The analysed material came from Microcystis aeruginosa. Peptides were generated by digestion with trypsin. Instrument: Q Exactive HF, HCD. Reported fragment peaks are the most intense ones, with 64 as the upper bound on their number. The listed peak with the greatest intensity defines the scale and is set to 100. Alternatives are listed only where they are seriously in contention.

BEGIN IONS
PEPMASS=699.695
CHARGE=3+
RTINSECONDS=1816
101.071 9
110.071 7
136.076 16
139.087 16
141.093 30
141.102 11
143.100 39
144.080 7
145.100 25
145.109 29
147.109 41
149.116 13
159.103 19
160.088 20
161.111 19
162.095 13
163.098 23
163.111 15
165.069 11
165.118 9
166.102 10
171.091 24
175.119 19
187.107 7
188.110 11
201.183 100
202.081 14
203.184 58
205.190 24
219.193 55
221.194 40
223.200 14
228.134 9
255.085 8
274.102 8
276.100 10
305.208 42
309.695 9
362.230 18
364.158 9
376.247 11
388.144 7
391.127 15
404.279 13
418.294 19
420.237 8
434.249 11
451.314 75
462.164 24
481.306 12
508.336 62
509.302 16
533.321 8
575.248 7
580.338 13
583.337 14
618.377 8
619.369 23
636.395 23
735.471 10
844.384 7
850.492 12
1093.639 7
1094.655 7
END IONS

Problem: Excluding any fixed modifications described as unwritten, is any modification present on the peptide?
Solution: Yes, the peptide bears oxidation on M1 and an iTRAQ 8-plex tag on K17.

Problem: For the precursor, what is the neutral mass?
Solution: 2096.063 Da, which is the difference m/z − 1.00728 multiplied by 3.

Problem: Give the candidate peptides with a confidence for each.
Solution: M[Oxidation]QDAITSVINSADVQGK[iTRAQ8plex] [secure, 99%]

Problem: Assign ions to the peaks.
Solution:
  451.314 y1
  508.336 y2
  462.164 b4
  619.369 y3-NH3
  636.395 y3
  391.127 b3
  850.492 y5
  276.100 b2
  735.471 y4
  101.071 imm Q
  274.102 internal-SAD
  388.144 internal-NSAD
  575.248 b5
  844.384 b8-H2O